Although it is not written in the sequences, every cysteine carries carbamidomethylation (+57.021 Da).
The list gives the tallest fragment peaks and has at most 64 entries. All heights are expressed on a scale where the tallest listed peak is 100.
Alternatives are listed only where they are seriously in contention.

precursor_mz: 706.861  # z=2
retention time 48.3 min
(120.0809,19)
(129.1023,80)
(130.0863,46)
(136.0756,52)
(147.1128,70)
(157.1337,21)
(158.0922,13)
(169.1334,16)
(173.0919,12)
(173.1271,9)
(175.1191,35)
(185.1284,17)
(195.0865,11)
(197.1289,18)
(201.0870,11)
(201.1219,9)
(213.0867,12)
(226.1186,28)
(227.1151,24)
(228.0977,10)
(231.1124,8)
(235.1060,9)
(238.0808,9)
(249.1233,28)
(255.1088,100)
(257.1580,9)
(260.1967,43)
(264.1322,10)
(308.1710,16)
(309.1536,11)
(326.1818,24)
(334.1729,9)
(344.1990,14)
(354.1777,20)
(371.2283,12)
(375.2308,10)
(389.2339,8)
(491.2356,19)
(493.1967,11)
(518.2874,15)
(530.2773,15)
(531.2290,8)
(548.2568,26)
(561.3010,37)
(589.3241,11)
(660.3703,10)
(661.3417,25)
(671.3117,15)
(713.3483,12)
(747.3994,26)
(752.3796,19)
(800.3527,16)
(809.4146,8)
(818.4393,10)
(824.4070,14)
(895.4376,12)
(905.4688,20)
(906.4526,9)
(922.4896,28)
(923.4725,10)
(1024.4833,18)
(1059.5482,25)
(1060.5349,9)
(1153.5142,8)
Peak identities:
129.10: y1-H2O
130.09: y1-NH3
136.08: Y immonium
147.11: y1
173.09: internal AE-CO
195.09: internal HG
201.09: internal AE
227.12: a2
235.11: internal YA
238.08: b2-NH3
255.11: b2
260.20: y2
308.17: internal HGI
326.18: a3
354.18: b3
371.23: y3-H2O
491.24: b4
493.20: internal YAEE
518.29: y4
530.28: y9^2
531.23: b5-NH3
548.26: b5
589.32: y5
661.34: b6
752.38: y6
824.41: b7
895.44: b8
905.47: y8-NH3
922.49: y8
1024.48: b9
1059.55: y9
First choice: (+26.02)-NNVHGIYAEELK, 85%; or something else, 15%
PTMs: an acetaldehyde adduct on the N-terminus | Matched intensity: 62% | Bond coverage: 10 of 11 | Organism: Treponema denticola | Order not shown by the fragments: N1-N2

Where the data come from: This sample is of Treponema denticola ATCC 35405 origin. Experimental condition: strain: ATCC 35405. Protease: trypsin. Acquisition was done on Q Exactive.